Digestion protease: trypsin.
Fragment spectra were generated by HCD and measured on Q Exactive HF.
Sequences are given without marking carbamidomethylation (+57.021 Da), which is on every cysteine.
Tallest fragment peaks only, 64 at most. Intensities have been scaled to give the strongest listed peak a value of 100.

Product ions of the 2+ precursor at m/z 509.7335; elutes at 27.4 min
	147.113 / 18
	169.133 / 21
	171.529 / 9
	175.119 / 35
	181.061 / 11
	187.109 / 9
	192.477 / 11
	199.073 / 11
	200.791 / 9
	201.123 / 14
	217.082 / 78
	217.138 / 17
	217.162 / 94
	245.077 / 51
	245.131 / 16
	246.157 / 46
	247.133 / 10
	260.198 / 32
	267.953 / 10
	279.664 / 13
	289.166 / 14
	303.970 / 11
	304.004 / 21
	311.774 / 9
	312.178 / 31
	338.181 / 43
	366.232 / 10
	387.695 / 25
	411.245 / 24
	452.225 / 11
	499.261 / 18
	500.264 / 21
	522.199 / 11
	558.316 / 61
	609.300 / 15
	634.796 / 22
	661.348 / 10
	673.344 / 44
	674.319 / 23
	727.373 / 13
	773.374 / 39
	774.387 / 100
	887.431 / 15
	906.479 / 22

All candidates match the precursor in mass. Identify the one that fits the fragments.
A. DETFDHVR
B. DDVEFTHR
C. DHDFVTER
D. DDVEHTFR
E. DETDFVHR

Option: E; peptide: DETDFVHR. Matched b and y fragment ions: 7 for A, 3 for B, 2 for C, 2 for D and 10 for E.

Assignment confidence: 0.99
Ion assignments: 175.119 y1; 217.082 a2; 245.077 b2; 279.664 y4++; 312.178 y2; 387.695 y6++; 411.245 y3; 452.225 y7++; 558.316 y4; 673.344 y5; 774.387 y6